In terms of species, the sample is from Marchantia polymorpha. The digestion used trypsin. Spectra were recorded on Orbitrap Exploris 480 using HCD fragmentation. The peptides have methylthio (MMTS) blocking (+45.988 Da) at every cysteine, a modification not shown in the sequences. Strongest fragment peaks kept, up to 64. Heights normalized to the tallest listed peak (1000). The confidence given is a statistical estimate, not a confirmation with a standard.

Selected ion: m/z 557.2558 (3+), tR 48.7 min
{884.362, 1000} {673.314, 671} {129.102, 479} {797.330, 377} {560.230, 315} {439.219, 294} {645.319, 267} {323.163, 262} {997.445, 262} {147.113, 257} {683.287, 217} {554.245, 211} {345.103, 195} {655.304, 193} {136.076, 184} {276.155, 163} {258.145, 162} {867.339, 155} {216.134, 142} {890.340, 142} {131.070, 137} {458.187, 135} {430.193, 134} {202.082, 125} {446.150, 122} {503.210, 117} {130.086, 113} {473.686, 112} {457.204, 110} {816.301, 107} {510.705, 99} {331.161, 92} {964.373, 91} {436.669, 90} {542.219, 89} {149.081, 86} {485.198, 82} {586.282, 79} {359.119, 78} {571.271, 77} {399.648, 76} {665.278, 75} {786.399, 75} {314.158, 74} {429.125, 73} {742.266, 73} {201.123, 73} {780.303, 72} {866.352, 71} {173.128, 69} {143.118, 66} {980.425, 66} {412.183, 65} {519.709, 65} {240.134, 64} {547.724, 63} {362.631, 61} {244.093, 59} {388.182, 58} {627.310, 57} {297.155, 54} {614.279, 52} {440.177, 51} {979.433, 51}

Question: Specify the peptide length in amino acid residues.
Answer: Residue count: 15.

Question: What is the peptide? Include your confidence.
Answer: {"SKDGDGILSNEDYEK": "near certain, 99%"}

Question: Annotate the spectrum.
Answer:
147.113	y(1)
276.155	y(2)
439.219	y(3)
554.245	y(4)
683.287	y(5)
797.330	y(6)
884.362	y(7)
997.445	y(8)
216.134	b(2)
331.161	b(3)
388.182	b(4)
503.210	b(5)
560.230	b(6)
673.314	b(7)
786.399	b(8)
129.102	y(1)-H2O
130.086	y(1)-NH3
258.145	y(2)-H2O
665.278	y(5)-H2O
780.303	y(6)-NH3
866.352	y(7)-H2O
867.339	y(7)-NH3
979.433	y(8)-H2O
980.425	y(8)-NH3
485.198	b(5)-H2O
542.219	b(6)-H2O
655.304	b(7)-H2O
645.319	a(7)
173.128	int. LS-CO
201.123	int. LS
202.082	int. SN
244.093	int. NE
345.103	int. DGDG
359.119	int. NED
446.150	int. SNED
136.076	imm. Y

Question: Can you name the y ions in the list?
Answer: y1, y2, y3, y4, y5, y6, y7 and y8.

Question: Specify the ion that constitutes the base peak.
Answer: At m/z 884.362 the ion is y(7), which denotes the last 7 residues (SNEDYEK), charge 1+.

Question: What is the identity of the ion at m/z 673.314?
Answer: m/z 673.314 is labelled b(7), which refers to the first 7 residues (SKDGDGI), charge 1+.

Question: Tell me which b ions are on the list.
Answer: b2, b3, b4, b5, b6, b7 and b8.